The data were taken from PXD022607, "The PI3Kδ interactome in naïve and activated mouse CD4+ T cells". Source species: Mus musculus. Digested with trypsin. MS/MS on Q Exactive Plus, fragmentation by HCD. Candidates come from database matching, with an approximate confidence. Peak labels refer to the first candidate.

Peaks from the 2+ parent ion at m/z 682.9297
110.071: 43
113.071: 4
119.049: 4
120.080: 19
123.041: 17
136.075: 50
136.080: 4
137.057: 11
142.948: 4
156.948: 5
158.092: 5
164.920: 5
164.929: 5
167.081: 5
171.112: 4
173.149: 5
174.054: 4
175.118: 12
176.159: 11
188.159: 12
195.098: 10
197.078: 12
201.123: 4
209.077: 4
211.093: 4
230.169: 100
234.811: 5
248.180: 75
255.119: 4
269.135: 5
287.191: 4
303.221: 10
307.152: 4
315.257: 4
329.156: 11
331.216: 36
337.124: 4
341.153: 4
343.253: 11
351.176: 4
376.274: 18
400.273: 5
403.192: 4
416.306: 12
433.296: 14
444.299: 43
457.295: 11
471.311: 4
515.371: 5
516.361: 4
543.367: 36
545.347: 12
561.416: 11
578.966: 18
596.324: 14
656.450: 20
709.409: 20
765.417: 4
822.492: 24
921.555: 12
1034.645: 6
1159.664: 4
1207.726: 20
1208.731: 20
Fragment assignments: 230.169 -> whole tag | 303.221 -> a1 | 331.216 -> b1 | 376.274 -> y1 | 416.306 -> a2 | 433.296 -> y2 | 444.299 -> b2 | 515.371 -> a3 | 543.367 -> b3 | 596.324 -> y3 | 656.450 -> b4 | 709.409 -> y4 | 822.492 -> y5 | 921.555 -> y6 | 1034.645 -> y7
Ranked matches:
* [+229.1629]-TLVLLM[+31.9898]GK[+229.1629] (confidence 90%)
PTMs: a TMT 6/10/11-plex tag on the N-terminus, dioxidation on M6 and a TMT 6/10/11-plex tag on K8
Chemical formula: C56[13C]8H115N11[15N]2O16S
Explained intensity: 42%
Neutral mass: 1363.845 Da
Residues the ladder does not order: none